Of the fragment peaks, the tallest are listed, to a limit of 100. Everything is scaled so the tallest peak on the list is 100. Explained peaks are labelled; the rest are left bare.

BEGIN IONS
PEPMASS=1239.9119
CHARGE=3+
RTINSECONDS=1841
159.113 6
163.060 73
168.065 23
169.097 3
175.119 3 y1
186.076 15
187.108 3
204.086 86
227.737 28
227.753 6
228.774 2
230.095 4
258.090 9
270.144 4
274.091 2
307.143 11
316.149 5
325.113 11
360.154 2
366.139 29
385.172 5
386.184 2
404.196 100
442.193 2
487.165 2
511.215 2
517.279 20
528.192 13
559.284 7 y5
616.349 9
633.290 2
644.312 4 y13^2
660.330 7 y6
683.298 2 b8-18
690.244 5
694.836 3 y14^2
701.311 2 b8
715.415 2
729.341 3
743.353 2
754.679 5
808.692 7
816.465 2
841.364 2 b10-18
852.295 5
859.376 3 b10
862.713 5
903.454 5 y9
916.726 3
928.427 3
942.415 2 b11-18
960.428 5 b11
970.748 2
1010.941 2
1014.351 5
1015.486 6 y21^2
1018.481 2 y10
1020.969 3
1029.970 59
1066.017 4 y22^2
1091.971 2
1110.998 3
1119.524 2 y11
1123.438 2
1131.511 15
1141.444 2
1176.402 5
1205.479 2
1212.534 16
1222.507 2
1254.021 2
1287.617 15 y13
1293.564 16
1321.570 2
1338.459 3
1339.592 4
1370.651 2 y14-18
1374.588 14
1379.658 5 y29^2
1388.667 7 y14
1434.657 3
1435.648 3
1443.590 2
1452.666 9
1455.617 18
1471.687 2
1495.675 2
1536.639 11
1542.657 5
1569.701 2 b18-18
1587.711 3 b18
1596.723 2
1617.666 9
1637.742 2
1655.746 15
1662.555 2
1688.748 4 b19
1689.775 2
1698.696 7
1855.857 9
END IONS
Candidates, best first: {"SATPATDGSATPATDGSVTPATDGSITPATDGSVTPATDR": 0.90}
PTMs: none; Mass error: +0.1 ppm; Matched intensity: 11%; Backbone bonds with an ion: 13 of 39; Stretches of unproven order: S1-G8, S9-A10, P12-V18, P20-I26, P28-A29, G32-V34, P36-D39

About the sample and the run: The protease used was trypsin. Fragmentation = HCD.